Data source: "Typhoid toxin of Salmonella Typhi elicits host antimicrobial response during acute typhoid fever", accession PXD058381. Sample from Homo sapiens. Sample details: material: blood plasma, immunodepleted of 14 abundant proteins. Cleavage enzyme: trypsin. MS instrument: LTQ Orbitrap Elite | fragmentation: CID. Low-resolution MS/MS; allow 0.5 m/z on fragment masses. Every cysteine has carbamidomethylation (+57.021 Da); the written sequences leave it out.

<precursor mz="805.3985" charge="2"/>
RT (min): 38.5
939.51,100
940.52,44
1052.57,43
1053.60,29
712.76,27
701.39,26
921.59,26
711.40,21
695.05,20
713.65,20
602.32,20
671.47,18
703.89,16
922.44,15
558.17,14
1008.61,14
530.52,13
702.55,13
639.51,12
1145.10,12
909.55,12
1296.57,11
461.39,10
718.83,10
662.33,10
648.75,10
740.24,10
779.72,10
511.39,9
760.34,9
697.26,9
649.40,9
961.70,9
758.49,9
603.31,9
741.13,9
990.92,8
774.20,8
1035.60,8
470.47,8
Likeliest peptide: GKEGWIHTVCIN[Ammonia-loss]GR
Estimated probability: 0.70
Neutral mass: 1608.782 Da
Peak annotations: 602.32 = y5, 701.39 = y6, 939.51 = y8, 470.47 = y8++, 1052.57 = y9, 558.17 = b5, 671.47 = b6, 909.55 = b8, 1008.61 = b9, 1035.60 = y9-NH3, 603.31 = y5 isotope, 702.55 = y6 isotope, 940.52 = y8 isotope, 1053.60 = y9 isotope